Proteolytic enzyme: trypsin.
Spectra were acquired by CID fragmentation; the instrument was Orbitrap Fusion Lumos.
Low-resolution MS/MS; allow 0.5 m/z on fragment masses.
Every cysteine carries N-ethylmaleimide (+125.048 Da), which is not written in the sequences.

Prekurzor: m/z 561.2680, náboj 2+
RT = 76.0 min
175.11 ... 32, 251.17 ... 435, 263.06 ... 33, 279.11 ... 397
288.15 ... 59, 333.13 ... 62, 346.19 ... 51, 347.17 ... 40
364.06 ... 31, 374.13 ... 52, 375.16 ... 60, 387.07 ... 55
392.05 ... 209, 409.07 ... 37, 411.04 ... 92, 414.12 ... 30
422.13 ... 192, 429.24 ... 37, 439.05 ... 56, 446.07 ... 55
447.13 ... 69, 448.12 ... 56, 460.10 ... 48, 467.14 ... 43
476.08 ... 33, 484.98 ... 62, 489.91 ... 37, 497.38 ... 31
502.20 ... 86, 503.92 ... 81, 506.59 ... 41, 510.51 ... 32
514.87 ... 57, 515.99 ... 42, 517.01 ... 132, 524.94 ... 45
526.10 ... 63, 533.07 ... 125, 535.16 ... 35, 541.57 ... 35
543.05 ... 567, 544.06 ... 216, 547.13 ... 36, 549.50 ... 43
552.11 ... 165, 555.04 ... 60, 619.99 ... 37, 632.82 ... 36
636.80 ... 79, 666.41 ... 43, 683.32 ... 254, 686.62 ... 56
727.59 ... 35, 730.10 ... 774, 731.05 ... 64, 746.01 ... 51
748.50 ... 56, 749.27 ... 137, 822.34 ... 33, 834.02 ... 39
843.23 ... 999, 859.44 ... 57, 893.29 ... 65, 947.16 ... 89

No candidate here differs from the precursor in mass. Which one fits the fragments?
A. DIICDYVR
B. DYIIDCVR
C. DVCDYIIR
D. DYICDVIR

Best fit: D

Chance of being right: 99%
Labelled peaks:
* 175.11 = y1
* 251.17 = a2 or y4++
* 279.11 = b2
* 288.15 = y2
* 364.06 = a3
* 374.13 = b3-H2O
* 387.07 = y3
* 392.05 = b3
* 422.13 = y6++
* 502.20 = y4
* 503.92 = y7++
* 552.11 = precursor-H2O++
* 619.99 = b4
* 730.10 = y5
* 731.05 = y5 isotope
* 843.23 = y6
* 947.16 = b7